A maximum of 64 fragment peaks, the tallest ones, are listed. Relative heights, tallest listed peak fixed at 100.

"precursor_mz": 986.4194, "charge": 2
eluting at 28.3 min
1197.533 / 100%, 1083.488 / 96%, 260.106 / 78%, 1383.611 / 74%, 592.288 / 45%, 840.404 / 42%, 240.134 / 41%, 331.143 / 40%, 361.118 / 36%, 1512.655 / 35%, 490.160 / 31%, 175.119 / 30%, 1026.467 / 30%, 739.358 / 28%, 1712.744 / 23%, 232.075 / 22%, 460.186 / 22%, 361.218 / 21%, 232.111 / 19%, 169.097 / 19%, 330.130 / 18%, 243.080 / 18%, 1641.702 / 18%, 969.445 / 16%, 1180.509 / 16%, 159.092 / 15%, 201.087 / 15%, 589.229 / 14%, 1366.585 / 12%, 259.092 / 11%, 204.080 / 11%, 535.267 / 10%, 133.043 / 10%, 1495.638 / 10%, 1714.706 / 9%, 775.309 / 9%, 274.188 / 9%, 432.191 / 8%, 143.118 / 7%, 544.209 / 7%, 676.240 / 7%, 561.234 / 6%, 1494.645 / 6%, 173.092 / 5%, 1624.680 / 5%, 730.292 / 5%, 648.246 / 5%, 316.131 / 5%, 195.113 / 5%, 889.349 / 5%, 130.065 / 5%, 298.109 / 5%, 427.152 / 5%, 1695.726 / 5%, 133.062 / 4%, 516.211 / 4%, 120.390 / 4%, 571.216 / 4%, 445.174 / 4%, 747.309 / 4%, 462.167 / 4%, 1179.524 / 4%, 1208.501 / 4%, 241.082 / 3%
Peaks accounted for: 175.119 = y(1)+ +R, 274.188 = y(2)+ +V, 361.218 = y(3)+ +S, 535.267 = y(4)+ +C[+71.0371], 592.288 = y(5)+ +G, 739.358 = y(6)+ +F, 840.404 = y(7)+ +T, 969.445 = y(8)+ +E, 1026.467 = y(9)+ +G, 1083.488 = y(10)+ +G, 1197.533 = y(11)+ +N, 1383.611 = y(12)+ +W, 1512.655 = y(13)+ +E, 1641.702 = y(14)+ +E, 1712.744 = y(15)+ +A, 260.106 = b(2)+ +VC[+57.0215], 331.143 = b(3)+ +A, 460.186 = b(4)+ +E, 589.229 = b(5)+ +E, 775.309 = b(6)+ +W, 889.349 = b(7)+ +N, 1179.524 = y(11)-H2O+, 1180.509 = y(11)-NH3+, 1366.585 = y(12)-NH3+, 1494.645 = y(13)-H2O+, 1495.638 = y(13)-NH3+, 1624.680 = y(14)-NH3+, 571.216 = b(5)-H2O+, 232.111 = a(2)+, 432.191 = a(4)+, 561.234 = a(5)+, 747.309 = a(6)+, 173.092 = internal-AE-CO, 201.087 = internal-AE, 204.080 = internal-C[+57.0215]A-CO, 232.075 = internal-C[+57.0215]A, 241.082 = internal-EE-H2O, 259.092 = internal-EE, 316.131 = internal-EW, 330.130 = internal-AEE, 361.118 = internal-C[+57.0215]AE, 445.174 = internal-EEW, 490.160 = internal-C[+57.0215]AEE, 516.211 = internal-AEEW, 133.043 = immonium C(cam), 159.092 = immonium W
Leading candidate: VC[+57.0215]AEEWNGGETFGC[+71.0371]SVR
Reliability: probable, 90%
Other candidates: nothing close
PTMs: carbamidomethylation on C2 and propionamide on C14
Precursor error: -0.4 ppm
Matched intensity: 87%
Bond coverage: 15 of 16
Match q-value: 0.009
Protein match: Ig-like domain-containing protein (A0A8V0XEJ5)
Position in protein: 187-203

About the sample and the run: The protease here was trypsin. Recorded with HCD fragmentation (instrument: Q Exactive HF).